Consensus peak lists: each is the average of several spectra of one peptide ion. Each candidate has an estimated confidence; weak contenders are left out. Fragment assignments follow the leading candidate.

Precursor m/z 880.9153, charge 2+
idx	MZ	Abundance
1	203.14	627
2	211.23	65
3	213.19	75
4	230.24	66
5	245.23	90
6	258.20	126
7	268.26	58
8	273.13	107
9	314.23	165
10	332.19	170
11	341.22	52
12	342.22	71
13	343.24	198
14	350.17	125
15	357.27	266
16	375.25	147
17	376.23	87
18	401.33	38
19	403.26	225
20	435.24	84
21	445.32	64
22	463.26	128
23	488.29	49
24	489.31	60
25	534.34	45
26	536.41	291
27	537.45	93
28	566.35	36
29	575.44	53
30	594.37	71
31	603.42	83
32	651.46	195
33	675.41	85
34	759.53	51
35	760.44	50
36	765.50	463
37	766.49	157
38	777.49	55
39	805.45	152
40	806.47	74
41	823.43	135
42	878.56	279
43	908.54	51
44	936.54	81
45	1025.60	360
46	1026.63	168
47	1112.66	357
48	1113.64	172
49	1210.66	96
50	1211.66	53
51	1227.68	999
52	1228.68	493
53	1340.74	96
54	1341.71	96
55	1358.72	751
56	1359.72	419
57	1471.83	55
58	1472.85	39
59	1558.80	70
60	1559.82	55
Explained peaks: b2 = 203.14, y2-H2O = 258.20, b3-NH3 = 273.13, a4 = 375.25, b4 = 403.26, b5 = 534.34, y4 = 536.41, y4 isotope = 537.45, y5 = 651.46, y6 = 765.50, y6 isotope = 766.49, y7 = 878.56, y8 = 1025.60, y8 isotope = 1026.63, y9 = 1112.66, y9 isotope = 1113.64, y10-NH3 = 1210.66, y10-NH3 isotope = 1211.66, y10 = 1227.68, y10 isotope = 1228.68, y11-H2O = 1340.74, y11 = 1358.72, y11 isotope = 1359.72, y12 = 1471.83, y12 isotope = 1472.85, y13 = 1558.80, y13 isotope = 1559.82
Best candidate: AMSIMN[Deamidated]SFINDIFEK (high, 90%) / AMSIMNSFIN[Deamidated]DIFEK (very low, 10%)
Localization is not certain.
Modified residues: deamidation on N6; Elemental formula: C78H121N17O25S2; Calculated monoisotopic mass: 1759.8161 Da; Order not fixed by the main ion series: A1-M2, I12-K15

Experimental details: Organism of origin: Zea mays. Fragmented using HCD. Fragments were measured at unit resolution, so match them within 0.5 m/z.